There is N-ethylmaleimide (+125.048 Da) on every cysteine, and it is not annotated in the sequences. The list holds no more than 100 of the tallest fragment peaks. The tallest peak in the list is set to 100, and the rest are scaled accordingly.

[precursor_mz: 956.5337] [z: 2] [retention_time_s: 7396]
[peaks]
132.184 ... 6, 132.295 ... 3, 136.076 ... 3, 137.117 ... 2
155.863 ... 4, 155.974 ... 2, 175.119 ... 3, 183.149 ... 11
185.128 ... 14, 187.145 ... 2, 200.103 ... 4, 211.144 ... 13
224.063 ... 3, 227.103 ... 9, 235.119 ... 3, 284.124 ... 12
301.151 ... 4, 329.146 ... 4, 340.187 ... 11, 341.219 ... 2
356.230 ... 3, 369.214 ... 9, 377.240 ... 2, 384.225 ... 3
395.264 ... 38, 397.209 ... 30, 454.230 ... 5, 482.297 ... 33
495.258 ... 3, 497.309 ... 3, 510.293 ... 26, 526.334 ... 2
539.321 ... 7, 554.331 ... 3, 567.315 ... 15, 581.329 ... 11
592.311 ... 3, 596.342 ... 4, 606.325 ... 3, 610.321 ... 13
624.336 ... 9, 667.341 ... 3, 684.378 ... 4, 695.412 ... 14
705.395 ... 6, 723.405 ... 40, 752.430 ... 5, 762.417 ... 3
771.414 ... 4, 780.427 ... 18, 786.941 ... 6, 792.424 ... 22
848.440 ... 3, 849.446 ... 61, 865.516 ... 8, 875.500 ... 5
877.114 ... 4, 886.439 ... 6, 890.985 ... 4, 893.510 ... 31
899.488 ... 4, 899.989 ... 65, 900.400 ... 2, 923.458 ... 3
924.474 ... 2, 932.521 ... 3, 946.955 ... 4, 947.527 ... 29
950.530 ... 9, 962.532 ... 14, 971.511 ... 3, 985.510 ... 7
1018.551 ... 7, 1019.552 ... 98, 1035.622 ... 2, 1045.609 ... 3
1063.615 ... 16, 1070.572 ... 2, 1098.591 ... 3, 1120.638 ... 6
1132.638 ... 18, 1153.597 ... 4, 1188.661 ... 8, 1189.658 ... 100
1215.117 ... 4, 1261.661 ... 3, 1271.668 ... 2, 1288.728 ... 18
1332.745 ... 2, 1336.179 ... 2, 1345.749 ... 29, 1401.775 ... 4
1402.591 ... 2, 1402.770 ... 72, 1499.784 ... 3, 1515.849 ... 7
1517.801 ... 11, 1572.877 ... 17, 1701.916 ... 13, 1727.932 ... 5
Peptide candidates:
* LPEGLGGVGIGLGPNGEPLR(+10.01), near certain, 99%
Molecular formula: C78[13C]6H140N20[15N]4O26
Share of listed intensity explained: 86%
Backbone bonds with an ion: 16 of 19
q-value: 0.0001
Observed mass: 1911.053 Da
Order not shown by the fragments: P14-N15, G16-E17, P18-L19
Fragment matches:
a2: 183.149
y1: 185.128
b2: 211.144
internal-PE: 227.103
internal-PEG: 284.124
b3: 340.187
internal-GIGL: 341.219
a4: 369.214
y3: 395.264
b4: 397.209
internal-PEGLG: 454.230
a5: 482.297
b5: 510.293
a6: 539.321
b6: 567.315
y5: 581.329
a7: 596.342
b7-18: 606.325
b7: 624.336
a8: 695.412
b8-18: 705.395
b8: 723.405
a9: 752.430
b9-18: 762.417
b9: 780.427
y17^2+: 786.941
y7: 792.424
y8: 849.446
a10: 865.516
b10-18: 875.500
y19-18^2+: 890.985
b10: 893.510
y19^2+: 899.989
b11-18: 932.521
precursor-18^2+: 947.527
b11: 950.530
y9: 962.532
y10: 1019.552
a12: 1035.622
b12-18: 1045.609
b12: 1063.615
b13: 1120.638
y11: 1132.638
y12: 1189.658
y13: 1288.728
y14: 1345.749
y15: 1402.770
b17-18: 1499.784
y16: 1515.849
b17: 1517.801
y17: 1572.877
y18: 1701.916
b19: 1727.932

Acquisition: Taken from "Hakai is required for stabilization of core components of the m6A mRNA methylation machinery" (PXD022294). The sample comes from Drosophila melanogaster. Sample details: strain: S2R+; material: cells; silac mix: Hakai knockdown (heavy) vs lacZ control knockdown (light), forward. Enzymatic digestion was performed using trypsin. Acquisition: HCD on Q Exactive Plus.